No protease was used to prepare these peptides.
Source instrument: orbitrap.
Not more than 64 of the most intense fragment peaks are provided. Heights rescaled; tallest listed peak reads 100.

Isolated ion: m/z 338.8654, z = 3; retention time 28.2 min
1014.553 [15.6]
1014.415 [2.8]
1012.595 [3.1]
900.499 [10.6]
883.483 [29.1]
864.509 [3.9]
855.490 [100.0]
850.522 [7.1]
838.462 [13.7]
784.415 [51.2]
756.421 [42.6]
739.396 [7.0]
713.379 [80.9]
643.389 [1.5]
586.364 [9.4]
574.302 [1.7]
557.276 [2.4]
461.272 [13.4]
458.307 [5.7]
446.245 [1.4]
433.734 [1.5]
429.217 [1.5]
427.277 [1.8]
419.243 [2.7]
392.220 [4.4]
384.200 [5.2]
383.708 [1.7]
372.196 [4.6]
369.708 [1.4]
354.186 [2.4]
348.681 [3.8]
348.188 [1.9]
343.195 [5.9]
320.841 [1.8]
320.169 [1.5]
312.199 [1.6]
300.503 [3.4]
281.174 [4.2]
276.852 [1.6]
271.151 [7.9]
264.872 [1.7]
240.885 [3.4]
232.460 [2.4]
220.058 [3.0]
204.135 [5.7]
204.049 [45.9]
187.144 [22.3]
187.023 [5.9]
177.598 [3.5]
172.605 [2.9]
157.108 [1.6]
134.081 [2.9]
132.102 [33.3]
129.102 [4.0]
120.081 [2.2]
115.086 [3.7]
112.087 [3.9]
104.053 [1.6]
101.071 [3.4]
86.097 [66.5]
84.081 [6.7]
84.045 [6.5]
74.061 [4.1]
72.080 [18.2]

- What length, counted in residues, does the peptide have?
  Length: 9 residues.

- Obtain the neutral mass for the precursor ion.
  1013.574 Da, which is the difference m/z − 1.00728 multiplied by 3.

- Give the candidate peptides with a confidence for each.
  RNTGQRAVL
Estimated confidence: 0.99

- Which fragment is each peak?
  a8: 855.490
b6: 713.379
L/I immonium: 86.097
b7: 784.415
a7: 756.421
y1: 132.102
b8: 883.483
V immonium: 72.080
y5: 586.364
b2: 271.151
Q-NH3 immonium: 84.045
y4: 458.307
b7-NH3++: 384.200
b3: 372.196
T immonium: 74.061
R-NH3 immonium: 112.087
b6-NH3++: 348.681
b3-H2O++: 177.598
Q immonium: 101.071
b3-H2O: 354.186
b5: 557.276
b6-H2O++: 348.188
b7-H2O++: 383.708
b4: 429.217
y6: 643.389
b8-NH3++: 433.734

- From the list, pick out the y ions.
  y1, y4, y5 and y6.

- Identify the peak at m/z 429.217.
  The signal at m/z 429.217 corresponds to b4, namely the first 4 residues (RNTG), charge 1+.

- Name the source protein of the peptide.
  Small ribosomal subunit protein uS2B (RPSA2, A0A8I5KQE6), residues 80 to 88; the same sequence is also encoded elsewhere (other genes: 1).